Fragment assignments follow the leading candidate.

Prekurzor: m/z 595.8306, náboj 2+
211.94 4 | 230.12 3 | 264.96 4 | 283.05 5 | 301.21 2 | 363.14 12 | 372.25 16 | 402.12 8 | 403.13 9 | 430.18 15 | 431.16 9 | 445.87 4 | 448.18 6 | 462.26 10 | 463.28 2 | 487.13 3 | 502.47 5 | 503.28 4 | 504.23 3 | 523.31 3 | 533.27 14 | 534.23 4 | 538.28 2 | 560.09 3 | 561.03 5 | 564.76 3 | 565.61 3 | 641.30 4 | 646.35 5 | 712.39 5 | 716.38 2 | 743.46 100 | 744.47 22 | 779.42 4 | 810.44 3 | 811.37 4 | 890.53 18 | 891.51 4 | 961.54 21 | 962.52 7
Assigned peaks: 363.14 [y(3) +TSR] | 462.26 [y(4) +V] | 533.27 [y(5) +A] | 646.35 [y(6) +L] | 743.46 [y(7) +P] | 372.25 [y(7)^2+] | 890.53 [y(8) +F] | 445.87 [y(8)^2+] | 961.54 [y(9) +A] | 230.12 [b(2) +QT] | 301.21 [b(3) +A] | 448.18 [b(4) +F] | 283.05 [b(3)-18] | 430.18 [b(4)-18] | 641.30 [b(6)-17] | 712.39 [b(7)-17] | 810.44 [b(8)-18] | 811.37 [b(8)-17] | 463.28 [y(4) M+1] | 534.23 [y(5) M+1] | 744.47 [y(7) M+1] | 891.51 [y(8) M+1] | 962.52 [y(9) M+1]
Call: QTAFPLAVTSR - 99%
Modifications: none
Formula: C53H87N15O16
Calculated monoisotopic mass: 1189.6455 Da
Error: +0.9 ppm
Share of listed intensity explained: 79%
Bond coverage: 7 of 10
Neutral mass: 1189.647 Da
Order taken from the database: Q1-T2, T9-R11

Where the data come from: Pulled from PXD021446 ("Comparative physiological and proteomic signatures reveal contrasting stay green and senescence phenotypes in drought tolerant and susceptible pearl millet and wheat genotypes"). The study's record names Triticum aestivum and [Pennisetum] glaucum subsp. monodii. The protease used was trypsin. The mass spectrometer used was LTQ Orbitrap Elite, with CID as the fragmentation method. Fragment tolerance: 0.5 m/z.